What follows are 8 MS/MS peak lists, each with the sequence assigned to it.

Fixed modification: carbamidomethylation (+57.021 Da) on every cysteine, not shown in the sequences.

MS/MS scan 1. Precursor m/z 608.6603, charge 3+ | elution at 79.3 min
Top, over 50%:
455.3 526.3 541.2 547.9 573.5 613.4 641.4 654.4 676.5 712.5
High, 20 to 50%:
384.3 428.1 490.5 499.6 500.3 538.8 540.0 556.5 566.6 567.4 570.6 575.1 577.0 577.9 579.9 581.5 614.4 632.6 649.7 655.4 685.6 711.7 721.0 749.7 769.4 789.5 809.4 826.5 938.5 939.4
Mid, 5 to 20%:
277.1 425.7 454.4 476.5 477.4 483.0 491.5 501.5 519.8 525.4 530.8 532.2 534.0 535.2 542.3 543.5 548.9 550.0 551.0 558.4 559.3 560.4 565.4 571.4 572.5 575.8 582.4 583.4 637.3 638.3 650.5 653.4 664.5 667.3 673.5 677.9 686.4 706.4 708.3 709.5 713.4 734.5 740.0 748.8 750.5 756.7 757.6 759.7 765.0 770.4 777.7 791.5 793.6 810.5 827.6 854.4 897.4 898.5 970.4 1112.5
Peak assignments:
m/z 384.3: y3 +AQR(+10)
m/z 455.3: y4 +A
m/z 526.3: y5 +A
m/z 613.4: y6 +S
m/z 712.5: y7 +V
m/z 826.5: y8 +N
m/z 654.4: b5
m/z 769.4: b6 +D
m/z 897.4: b7 +Q
m/z 500.3: b8++ +T
m/z 685.6: b12++
m/z 721.0: b13++ +A
m/z 756.7: b14++ +A
m/z 547.9: b9-H2O++
m/z 676.5: b12-H2O++
m/z 614.4: y6 M+1
m/z 655.4: b5 M+1
m/z 713.4: y7 M+1
m/z 770.4: b6 M+1
m/z 827.6: y8 M+1
m/z 898.5: b7 M+1
Call: R(+10)NFILDQTNVSAAAQR(+10) (99%)
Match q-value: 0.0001
Protein match: Heterogeneous nuclear ribonucleoprotein U (HNRNPU, Q00839)
Protein positions: 575-590

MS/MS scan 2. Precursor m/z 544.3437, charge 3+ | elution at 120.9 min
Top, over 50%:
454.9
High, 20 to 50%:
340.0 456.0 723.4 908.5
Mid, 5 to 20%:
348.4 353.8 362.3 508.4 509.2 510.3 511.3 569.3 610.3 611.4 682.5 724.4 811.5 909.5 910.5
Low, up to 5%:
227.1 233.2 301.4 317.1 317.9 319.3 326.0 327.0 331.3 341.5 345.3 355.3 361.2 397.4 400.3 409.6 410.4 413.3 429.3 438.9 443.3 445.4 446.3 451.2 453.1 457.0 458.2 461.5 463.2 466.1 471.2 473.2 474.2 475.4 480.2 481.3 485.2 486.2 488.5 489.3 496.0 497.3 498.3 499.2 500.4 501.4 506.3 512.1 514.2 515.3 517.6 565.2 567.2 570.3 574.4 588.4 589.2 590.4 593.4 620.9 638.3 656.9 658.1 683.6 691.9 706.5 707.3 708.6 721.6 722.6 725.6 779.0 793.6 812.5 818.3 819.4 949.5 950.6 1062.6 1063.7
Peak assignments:
m/z 569.3: y5
m/z 682.5: y6 +I
m/z 811.5: y7 +E
m/z 908.5: y8 +P
m/z 454.9: y8++
m/z 511.3: y9++ +L
m/z 463.2: b4
m/z 610.3: b5 +F
m/z 723.4: b6 +L
m/z 949.5: b8 +PE
m/z 475.4: b8++
m/z 1062.6: b9 +I
m/z 570.3: y5 M+1
m/z 611.4: b5 M+1
m/z 683.6: y6 M+1
m/z 724.4: b6 M+1
m/z 812.5: y7 M+1
m/z 909.5: y8 M+1
m/z 950.6: b8 M+1
m/z 1063.7: b9 M+1
Call: LK(+8)VNFLPEIITLSK(+8) (99%)
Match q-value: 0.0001
Protein match: Cytoplasmic dynein 1 heavy chain 1 (DYNC1H1, Q14204)
Protein positions: 735-748

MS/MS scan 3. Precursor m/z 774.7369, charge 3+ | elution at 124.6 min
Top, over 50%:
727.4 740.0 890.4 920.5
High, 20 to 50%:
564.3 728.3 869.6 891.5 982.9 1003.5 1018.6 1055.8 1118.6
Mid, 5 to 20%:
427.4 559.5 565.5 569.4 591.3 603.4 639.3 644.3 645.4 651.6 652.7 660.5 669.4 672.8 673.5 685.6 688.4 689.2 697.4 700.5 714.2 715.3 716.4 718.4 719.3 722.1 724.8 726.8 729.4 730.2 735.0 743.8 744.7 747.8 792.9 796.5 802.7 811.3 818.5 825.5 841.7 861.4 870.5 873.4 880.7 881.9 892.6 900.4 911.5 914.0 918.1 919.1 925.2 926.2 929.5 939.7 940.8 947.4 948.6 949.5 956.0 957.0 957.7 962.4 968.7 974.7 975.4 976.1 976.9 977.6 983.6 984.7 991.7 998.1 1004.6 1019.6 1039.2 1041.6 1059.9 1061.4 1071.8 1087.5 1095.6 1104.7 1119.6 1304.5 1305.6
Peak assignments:
m/z 564.3: y4
m/z 727.4: y5 +Y
m/z 890.4: y6 +Y
m/z 1003.5: y7 +L
m/z 1118.6: y8 +D
m/z 688.4: y10++ +AW
m/z 718.4: b7
m/z 947.4: b9 +TQ
m/z 1018.6: b10 +A
m/z 660.5: b12++ +WD
m/z 948.6: b16++
m/z 998.1: b17++ +V
m/z 1071.8: b18++ +F
m/z 565.5: y4 M+1
m/z 728.3: y5 M+1
m/z 891.5: y6 M+1
m/z 1004.6: y7 M+1
m/z 1019.6: b10 M+1
m/z 1119.6: y8 M+1
Call: SGNVK(+4)DLTQAWDLYYHVFR(+6) (99%)
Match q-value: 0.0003
Protein match: Serine/threonine-protein kinase mTOR (MTOR, P42345)
Protein positions: 2091-2109

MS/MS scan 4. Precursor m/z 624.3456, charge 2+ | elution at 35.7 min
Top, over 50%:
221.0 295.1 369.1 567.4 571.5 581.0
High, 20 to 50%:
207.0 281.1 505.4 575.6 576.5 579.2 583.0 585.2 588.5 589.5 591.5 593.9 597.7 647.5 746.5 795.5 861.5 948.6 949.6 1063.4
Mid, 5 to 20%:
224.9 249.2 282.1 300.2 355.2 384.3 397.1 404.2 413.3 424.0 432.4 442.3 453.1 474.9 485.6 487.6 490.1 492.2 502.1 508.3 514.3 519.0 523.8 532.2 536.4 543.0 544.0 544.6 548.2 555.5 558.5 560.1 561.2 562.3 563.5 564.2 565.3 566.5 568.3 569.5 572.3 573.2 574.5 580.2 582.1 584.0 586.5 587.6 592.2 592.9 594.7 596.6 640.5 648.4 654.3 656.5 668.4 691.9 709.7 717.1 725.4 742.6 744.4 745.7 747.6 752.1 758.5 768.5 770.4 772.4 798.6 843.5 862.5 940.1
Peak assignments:
m/z 505.4: y4
m/z 576.5: y5 +A
m/z 647.5: y6 +A
m/z 746.5: y7 +V
m/z 861.5: y8 +D
m/z 948.6: y9 +S
m/z 581.0: y11++ +PD
m/z 300.2: b3 +SPD
m/z 843.5: y8-H2O
m/z 369.1: b4-H2O
m/z 654.3: b7-H2O
m/z 648.4: y6 M+1
m/z 747.6: y7 M+1
m/z 862.5: y8 M+1
Call: SPDSDVAATLK(+8)K(+8) (99%)
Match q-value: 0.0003
Protein match: Eukaryotic translation initiation factor 5B (EIF5B, O60841)
Protein positions: 767-778

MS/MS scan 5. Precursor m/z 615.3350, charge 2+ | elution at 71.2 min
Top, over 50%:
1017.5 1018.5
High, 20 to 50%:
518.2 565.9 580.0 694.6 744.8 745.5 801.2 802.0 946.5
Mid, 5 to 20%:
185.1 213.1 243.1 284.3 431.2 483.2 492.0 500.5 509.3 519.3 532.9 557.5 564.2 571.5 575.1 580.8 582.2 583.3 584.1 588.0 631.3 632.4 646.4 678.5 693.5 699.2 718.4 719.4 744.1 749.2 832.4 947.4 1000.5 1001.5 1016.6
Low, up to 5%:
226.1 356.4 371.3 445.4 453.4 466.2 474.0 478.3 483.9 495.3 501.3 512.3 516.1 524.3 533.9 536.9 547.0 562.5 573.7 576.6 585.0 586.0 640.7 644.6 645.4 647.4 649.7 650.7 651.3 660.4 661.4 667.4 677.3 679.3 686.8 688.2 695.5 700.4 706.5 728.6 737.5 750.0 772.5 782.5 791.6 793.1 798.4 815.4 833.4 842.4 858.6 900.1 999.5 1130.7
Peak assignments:
m/z 431.2: y3 +FEK(+8)
m/z 518.2: y4 +S
m/z 631.3: y5 +L
m/z 718.4: y6 +S
m/z 832.4: y7 +N
m/z 1017.5: y9 +AN
m/z 509.3: y9++
m/z 1130.7: y10 +L
m/z 565.9: y10++
m/z 213.1: b2 +VL
m/z 512.3: b5 +ANN
m/z 815.4: y7-NH3
m/z 999.5: y9-H2O
m/z 1000.5: y9-NH3
m/z 500.5: y9-H2O++
m/z 495.3: b5-NH3
m/z 185.1: a2
m/z 946.5: y8 or b9
m/z 519.3: y4 M+1
m/z 632.4: y5 M+1
m/z 719.4: y6 M+1
m/z 833.4: y7 M+1
m/z 1001.5: y9-NH3 M+1
m/z 1018.5: y9 M+1
Call: VLANNSLSFEK(+8) (99%)
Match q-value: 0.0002
Protein match: Signal recognition particle subunit SRP72 (SRP72, O76094)
Protein positions: 74-84

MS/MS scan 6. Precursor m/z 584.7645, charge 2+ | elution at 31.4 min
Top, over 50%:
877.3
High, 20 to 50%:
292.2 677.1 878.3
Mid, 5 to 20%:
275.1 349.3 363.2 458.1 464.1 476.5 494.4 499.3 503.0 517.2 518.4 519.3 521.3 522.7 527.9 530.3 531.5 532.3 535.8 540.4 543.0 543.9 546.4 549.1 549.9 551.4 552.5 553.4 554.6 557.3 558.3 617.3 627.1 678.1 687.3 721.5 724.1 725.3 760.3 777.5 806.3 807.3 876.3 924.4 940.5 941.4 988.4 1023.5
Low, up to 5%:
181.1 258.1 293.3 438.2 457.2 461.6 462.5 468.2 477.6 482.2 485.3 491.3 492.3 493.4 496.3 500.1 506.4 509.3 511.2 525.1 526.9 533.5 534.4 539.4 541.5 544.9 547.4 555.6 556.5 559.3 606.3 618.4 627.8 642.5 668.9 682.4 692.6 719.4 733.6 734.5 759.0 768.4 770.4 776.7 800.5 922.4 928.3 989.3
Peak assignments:
m/z 517.2: y4
m/z 677.1: y5 +C
m/z 806.3: y6 +E
m/z 877.3: y7 +A
m/z 292.2: b2 +YQ
m/z 988.4: y8-NH3
m/z 494.4: y8-H2O++
m/z 275.1: b2-NH3
m/z 678.1: y5 M+1
m/z 807.3: y6 M+1
m/z 878.3: y7 M+1
m/z 989.3: y8-NH3 M+1
Call: YQAECSQFK(+8) (99%)
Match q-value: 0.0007
Protein match: Desmoplakin (DSP, P15924)
Protein positions: 1065-1073

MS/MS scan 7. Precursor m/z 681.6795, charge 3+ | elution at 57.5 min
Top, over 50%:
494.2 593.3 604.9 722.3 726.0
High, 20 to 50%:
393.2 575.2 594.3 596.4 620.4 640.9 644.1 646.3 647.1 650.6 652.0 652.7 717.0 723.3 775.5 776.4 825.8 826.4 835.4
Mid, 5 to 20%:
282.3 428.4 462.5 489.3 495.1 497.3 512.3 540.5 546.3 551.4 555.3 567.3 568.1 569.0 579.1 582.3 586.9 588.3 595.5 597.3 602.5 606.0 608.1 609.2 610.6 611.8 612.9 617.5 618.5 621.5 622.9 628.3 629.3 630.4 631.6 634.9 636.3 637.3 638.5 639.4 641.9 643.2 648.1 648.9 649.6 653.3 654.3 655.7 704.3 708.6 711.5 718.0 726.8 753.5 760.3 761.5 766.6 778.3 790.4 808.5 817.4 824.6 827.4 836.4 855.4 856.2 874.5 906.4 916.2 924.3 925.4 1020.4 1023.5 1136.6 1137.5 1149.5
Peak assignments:
m/z 393.2: y3 +PDR(+6)
m/z 494.2: y4 +T
m/z 593.3: y5 +V
m/z 722.3: y6 +E
m/z 835.4: y7 +L
m/z 1020.4: y9 +NA
m/z 924.3: b8
m/z 1023.5: b9 +V
m/z 512.3: b9++
m/z 1137.5: b10 +N
m/z 604.9: b11++ +A
m/z 726.0: b13++ +LE
m/z 775.5: b14++ +V
m/z 826.4: b15++ +T
m/z 874.5: b16++ +P
m/z 704.3: y6-H2O
m/z 778.3: b7-H2O
m/z 906.4: y8 or b8-H2O
m/z 495.1: y4 M+1
m/z 723.3: y6 M+1
m/z 836.4: y7 M+1
Call: TVQHQDSQVNALEVTPDR(+6) (99%)
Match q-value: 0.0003
Protein match: Target of rapamycin complex subunit LST8 (MLST8, Q9BVC4)
Protein positions: 37-54

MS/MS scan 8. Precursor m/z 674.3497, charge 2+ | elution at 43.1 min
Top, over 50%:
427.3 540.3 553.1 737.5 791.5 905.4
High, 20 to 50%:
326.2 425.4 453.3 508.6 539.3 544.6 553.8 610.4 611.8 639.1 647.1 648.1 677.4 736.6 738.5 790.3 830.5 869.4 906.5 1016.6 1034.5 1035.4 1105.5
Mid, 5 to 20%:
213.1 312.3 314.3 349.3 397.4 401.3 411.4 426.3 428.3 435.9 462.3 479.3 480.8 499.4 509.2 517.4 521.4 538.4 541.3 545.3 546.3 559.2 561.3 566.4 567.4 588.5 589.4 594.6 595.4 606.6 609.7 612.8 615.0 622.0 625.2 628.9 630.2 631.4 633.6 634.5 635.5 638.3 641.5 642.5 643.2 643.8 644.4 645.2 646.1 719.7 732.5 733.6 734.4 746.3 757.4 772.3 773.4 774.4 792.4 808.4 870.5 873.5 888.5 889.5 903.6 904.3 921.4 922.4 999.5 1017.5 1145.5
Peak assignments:
m/z 427.3: y3 +LER(+10)
m/z 540.3: y4 +I
m/z 677.4: y5 +H
m/z 791.5: y6 +N
m/z 905.4: y7 +N
m/z 453.3: y7++
m/z 1105.5: y9 +AE
m/z 553.1: y9++
m/z 808.4: b7
m/z 921.4: b8 +I
m/z 773.4: y6-H2O
m/z 790.3: b7-H2O
m/z 1145.5: b10-H2O
m/z 1034.5: y8 or b9
m/z 428.3: y3 M+1
m/z 541.3: y4 M+1
m/z 792.4: y6 M+1
m/z 906.5: y7 M+1
m/z 922.4: b8 M+1
Call: ELAENNHILER(+10) (99%)
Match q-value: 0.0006
Protein match: Serine/threonine-protein kinase TBK1 (TBK1, Q9UHD2)
Protein positions: 703-713

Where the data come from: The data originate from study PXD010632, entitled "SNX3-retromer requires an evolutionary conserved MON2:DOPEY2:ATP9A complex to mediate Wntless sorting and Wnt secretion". The sample analysed here came from Homo sapiens. Recorded for this sample: strain: RPE-1; material: cell lysate; extract: GFP nanotrap immunoprecipitation; silac channels: GFP (light), GFP-SNX3 (medium), GFP-SNX12 (heavy). Protease used: trypsin. Instrument: LTQ Orbitrap Velos (fragmentation by CID). Fragment m/z values are accurate only to about 0.5.